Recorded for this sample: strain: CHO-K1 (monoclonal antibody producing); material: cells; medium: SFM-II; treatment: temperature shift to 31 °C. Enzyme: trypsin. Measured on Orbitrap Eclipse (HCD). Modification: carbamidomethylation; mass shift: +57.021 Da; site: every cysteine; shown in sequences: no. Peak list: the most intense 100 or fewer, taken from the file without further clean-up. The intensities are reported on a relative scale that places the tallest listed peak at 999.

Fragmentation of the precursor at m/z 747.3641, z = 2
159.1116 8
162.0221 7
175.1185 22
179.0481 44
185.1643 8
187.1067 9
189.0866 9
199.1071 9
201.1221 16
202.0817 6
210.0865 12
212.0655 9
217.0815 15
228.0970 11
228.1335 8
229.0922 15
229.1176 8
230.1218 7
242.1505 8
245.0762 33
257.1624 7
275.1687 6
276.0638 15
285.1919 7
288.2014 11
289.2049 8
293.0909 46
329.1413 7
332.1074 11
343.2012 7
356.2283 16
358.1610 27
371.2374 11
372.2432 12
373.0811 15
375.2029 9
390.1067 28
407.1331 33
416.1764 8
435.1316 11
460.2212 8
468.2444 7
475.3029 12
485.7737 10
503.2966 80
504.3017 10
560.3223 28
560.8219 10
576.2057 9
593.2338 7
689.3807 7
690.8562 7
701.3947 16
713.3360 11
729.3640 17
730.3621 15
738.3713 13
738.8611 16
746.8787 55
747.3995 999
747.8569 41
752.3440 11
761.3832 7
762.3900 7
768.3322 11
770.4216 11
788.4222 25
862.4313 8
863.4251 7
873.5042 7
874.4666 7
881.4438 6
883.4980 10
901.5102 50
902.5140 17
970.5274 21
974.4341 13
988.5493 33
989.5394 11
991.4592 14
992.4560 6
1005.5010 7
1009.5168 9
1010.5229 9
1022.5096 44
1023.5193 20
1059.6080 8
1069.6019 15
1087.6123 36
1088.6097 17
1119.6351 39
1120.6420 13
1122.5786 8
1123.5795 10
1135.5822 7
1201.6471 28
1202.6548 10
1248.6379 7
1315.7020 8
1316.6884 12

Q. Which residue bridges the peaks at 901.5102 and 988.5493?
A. The gap amounts to 87.0391; the matching residue is serine (S) at residue mass 87.0320.

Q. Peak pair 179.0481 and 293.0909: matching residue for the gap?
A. Gap of 114.0428 observed, consistent with residue mass 114.0429 for asparagine (N).

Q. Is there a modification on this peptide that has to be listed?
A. Negative.

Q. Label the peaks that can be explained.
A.
y1: 179.0481
y2: 293.0909
y3: 407.1331
y5: 593.2338
b3: 285.1919
b4: 356.2283
b5: 503.2966
b7: 701.3947
b8: 788.4222
b9: 901.5102
b10: 988.5493
b11: 1087.6123
b12: 1201.6471
b13: 1315.7020
y2-NH3: 276.0638
y3-NH3: 390.1067
y5-NH3: 576.2057
b8-H2O: 770.4216
b9-H2O: 883.4980
b10-H2O: 970.5274
b10-H2O^2: 485.7737
b11-H2O: 1069.6019
a5: 475.3029
parent-H2O^2: 738.3713
parent-NH3^2: 738.8611
int. SV-CO: 159.1116
int. SV: 187.1067
int. TS: 189.0866
int. PT: 199.1071
int. SI: 201.1221
int. GVA: 228.1335
int. NN: 229.0922
int. GVAF: 375.2029
b5+i: 504.3017
b9+i: 902.5140
b11+i: 1088.6097
b12+i: 1202.6548

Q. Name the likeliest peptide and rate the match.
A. KGVAFPTSISVNNC
Est. probability: 0.90

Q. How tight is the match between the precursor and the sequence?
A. The expected m/z is 747.3745, making the error -13.9 ppm.